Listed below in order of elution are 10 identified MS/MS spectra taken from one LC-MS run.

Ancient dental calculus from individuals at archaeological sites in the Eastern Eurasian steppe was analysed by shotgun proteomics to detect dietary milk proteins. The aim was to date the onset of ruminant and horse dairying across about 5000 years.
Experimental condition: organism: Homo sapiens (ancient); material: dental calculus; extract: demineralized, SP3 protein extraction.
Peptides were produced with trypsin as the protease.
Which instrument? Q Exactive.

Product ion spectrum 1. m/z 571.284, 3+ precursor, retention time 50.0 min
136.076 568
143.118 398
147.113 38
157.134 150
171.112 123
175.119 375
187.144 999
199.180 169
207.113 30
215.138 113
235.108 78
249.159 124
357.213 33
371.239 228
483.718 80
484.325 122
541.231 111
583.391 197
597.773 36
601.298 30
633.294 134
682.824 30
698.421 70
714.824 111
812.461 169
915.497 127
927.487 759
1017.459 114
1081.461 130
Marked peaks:
147.113: y1+ +K
483.718: y9++
1081.461: y10+ +N(deam)
541.231: y10++
597.773: y11++ +I
633.294: y12++ +A
714.824: y13++ +Y
171.112: b2+ +GL
1017.459: y10-CH4SO+
682.824: y13-CH4SO++
143.118: a2+
136.076: immonium Y
Rank 1: GLLYAIN(deam)GGRDEM(ox)TGK
How sure: 90%
Runners-up: none
Molecular formula: C72H118N20O26S
Precursor neutral mass: 1710.830 Da

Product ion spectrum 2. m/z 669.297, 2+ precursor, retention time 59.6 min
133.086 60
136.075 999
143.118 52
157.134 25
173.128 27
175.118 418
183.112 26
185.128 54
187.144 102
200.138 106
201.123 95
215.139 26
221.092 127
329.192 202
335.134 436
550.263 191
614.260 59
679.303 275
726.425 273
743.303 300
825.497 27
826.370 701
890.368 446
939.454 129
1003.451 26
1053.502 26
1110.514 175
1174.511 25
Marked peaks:
175.118: y1+ +R
614.260: y4+ +M(ox)YQ(deam)
743.303: y5+ +E
890.368: y6+ +F
1003.451: y7+ +L
1174.511: y9+ +GN
221.092: b2+ +YG
335.134: b3+ +N
550.263: y4-CH4SO+
679.303: y5-CH4SO+
826.370: y6-CH4SO+
939.454: y7-CH4SO+
1053.502: y8-CH4SO+
1110.514: y9-CH4SO+
136.075: immonium Y
Rank 1: YGNLFEM(ox)YQ(deam)R
How sure: 98%
Runners-up: none
Molecular formula: C60H84N14O19S
Precursor neutral mass: 1336.579 Da

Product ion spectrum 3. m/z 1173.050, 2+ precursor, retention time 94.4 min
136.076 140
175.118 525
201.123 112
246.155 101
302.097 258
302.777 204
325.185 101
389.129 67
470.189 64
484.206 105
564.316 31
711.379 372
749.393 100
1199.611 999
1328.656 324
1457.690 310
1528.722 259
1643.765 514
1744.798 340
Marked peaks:
175.118: y1+ +R
564.316: y4+ +FLE
711.379: y5+ +F
1199.611: y9+
1328.656: y10+ +E
1457.690: y11+ +Q(deam)
1528.722: y12+ +A
1643.765: y13+ +D
1744.798: y14+ +T
201.123: b2+ +LS
484.206: b5-H2O+
302.097: int(N(deam)GE)
389.129: int(SN(deam)GE)
136.076: immonium Y
Rank 1: LSN(deam)GEVTDAQ(deam)EPYLDFFLER
How sure: 90%
Runners-up: LSNGEVTDAQ(deam)EPYLDFFLER picked at isotope +1, 5%
Either deamidation, or the instrument picked a heavier isotope.
Molecular formula: C105H153N23O38
Precursor neutral mass: 2344.085 Da

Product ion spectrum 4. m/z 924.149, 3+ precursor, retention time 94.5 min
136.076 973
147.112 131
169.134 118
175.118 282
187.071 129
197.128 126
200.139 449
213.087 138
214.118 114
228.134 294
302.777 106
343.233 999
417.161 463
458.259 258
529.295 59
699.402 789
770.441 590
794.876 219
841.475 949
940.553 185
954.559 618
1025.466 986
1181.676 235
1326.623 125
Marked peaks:
147.112: y1+ +K
343.233: y3+ +PV
458.259: y4+ +D
529.295: y5+ +A
699.402: y7+ +GI
770.441: y8+ +A
841.475: y9+ +A
954.559: y10+ +L
1181.676: y12+ +NL
228.134: b2+ +NL
1326.623: b14+
200.139: a2+
169.134: int(PV-CO)
187.071: int(GE)
197.128: int(PV)
213.087: int(DP)
214.118: int(VN)
136.076: immonium Y
Rank 1: NLPTGEGLN(deam)AATGEYVNLLAAGIADPVK picked at isotope +1
How sure: 90%
Runners-up: none
Molecular formula: C122H197N31O42
Precursor neutral mass: 2769.425 Da (M+1 peak)

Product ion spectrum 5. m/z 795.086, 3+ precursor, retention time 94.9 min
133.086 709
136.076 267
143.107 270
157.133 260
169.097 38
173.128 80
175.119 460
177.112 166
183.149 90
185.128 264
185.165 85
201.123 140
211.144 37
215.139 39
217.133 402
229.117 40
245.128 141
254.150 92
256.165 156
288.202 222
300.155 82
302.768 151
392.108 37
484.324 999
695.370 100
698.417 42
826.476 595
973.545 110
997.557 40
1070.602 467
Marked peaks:
175.119: y1+ +R
484.324: y4+ +PLV
698.417: y6+ +VD
826.476: y8+ +GA
973.545: y9+ +F
1070.602: y10+ +P
185.128: b2+ +AL
256.165: b3+ +A
695.370: b8+
157.133: a2+
183.149: int(PL-CO)
211.144: int(PL)
217.133: int(PF-CO)
245.128: int(PF)
254.150: int(PGV)
Rank 1: ALAADPGVLLM(ox)DEPFGAVDPLVR picked at isotope +1
How sure: 90%
Runners-up: none
Molecular formula: C107H172N26O33S
Precursor neutral mass: 2382.236 Da (M+1 peak)

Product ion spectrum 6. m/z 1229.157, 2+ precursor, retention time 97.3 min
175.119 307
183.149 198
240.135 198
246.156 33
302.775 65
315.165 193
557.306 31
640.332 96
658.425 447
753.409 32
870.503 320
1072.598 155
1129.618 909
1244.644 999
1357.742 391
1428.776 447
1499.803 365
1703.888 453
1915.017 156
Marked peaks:
175.119: y1+ +R
246.156: y2+ +A
658.425: y6+
870.503: y8+ +PD
1072.598: y10+ +TT
1129.618: y11+ +G
1244.644: y12+ +N(deam)
1428.776: y14+ +AL
1499.803: y15+ +A
1703.888: y17+ +GF
315.165: b4+
640.332: b7+ +IDP
753.409: b8+ +I
240.135: b3-H2O+
557.306: int(PIGFAA)
Rank 1: GSLGIDPIGFAALN(deam)GTTPDLSVIAR picked at isotope +1
How sure: 90%
Runners-up: none
Molecular formula: C109H178N28O36
Precursor neutral mass: 2456.299 Da (M+1 peak)

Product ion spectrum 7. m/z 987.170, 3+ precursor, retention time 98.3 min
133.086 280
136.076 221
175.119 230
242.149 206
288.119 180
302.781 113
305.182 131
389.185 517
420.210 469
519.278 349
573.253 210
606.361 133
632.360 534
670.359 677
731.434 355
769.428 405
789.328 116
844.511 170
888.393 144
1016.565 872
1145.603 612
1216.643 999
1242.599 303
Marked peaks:
305.182: y3+ +GTK
420.210: y4+ +D
519.278: y5+ +V
632.360: y6+ +L
731.434: y7+ +V
844.511: y8+ +I
1016.565: y10+ +GD
1145.603: y11+ +E
1216.643: y12+ +A
242.149: b3+ +ALG
389.185: b4+ +M(ox)
670.359: b7+ +PAI
769.428: b8+ +V
1242.599: b13+
606.361: b7-CH4SO+
288.119: int(TGE)
Rank 1: ALGM(ox)PAIVGTGEEVTDALAEGDIVLVDGTK picked at isotope +2
How sure: 90%
Runners-up: none
Molecular formula: C127H213N31O47S
Precursor neutral mass: 2958.488 Da (M+2 peak)

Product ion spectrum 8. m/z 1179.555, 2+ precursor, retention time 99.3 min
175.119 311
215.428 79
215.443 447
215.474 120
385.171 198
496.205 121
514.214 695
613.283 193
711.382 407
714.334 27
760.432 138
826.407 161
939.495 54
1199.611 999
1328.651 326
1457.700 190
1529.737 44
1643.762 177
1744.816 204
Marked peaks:
175.119: y1+ +R
711.382: y5+
826.407: y6+ +D
939.495: y7+ +L
1199.611: y9+ +PY
1328.651: y10+ +E
1457.700: y11+ +Q(deam)
1643.762: y13+ +DA
1744.816: y14+ +T
Rank 1: LSNAEVTDAQ(deam)EPYLDFFLER
How sure: 90%
Runners-up: none
Molecular formula: C106H156N24O37
Precursor neutral mass: 2357.095 Da

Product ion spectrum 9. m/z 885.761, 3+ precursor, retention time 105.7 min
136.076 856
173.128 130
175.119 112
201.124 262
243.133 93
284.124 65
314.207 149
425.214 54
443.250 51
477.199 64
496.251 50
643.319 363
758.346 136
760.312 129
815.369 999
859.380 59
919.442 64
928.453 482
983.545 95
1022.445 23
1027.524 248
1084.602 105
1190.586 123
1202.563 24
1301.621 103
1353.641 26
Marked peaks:
175.119: y1+ +R
425.214: y3+ +SY
496.251: y4+ +A
643.319: y5+ +F
758.346: y6+ +D
815.369: y7+ +G
928.453: y8+ +L
1027.524: y9+ +V
1190.586: y10+ +Y
1353.641: y11+ +Y
201.124: b2+ +SL
314.207: b3+ +L
443.250: b4+ +E
919.442: b8+
1202.563: b11+ +PAD
1301.621: b12+ +V
173.128: a2+
243.133: int(LE)
284.124: int(PAD)
477.199: int(EPSY)
136.076: immonium Y
Rank 1: SLLEPSYEPADVYYVLGDFASYR picked at isotope +1
How sure: 99%
Runners-up: none
Molecular formula: C124H176N26O39
Precursor neutral mass: 2654.261 Da (M+1 peak)

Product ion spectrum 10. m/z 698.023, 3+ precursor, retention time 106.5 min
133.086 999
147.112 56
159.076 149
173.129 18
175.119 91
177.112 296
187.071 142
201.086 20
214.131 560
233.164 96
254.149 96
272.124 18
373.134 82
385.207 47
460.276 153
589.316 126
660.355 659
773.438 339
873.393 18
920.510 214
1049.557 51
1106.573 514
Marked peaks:
147.112: y1+ +K
460.276: y4+ +ALE
589.316: y5+ +E
660.355: y6+ +A
773.438: y7+ +I
920.510: y8+ +F
1049.557: y9+ +E
1106.573: y10+ +G
159.076: b2+ +AS
873.393: b9+
254.149: b3-H2O+
187.071: int(AD)
201.086: int(AE)
272.124: int(AEA)
373.134: int(DEQ)
385.207: int(IAEA)
Rank 1: ASISAADEQIGEFIAEALEK
How sure: 99%
Runners-up: none
Molecular formula: C91H146N22O34
Precursor neutral mass: 2091.047 Da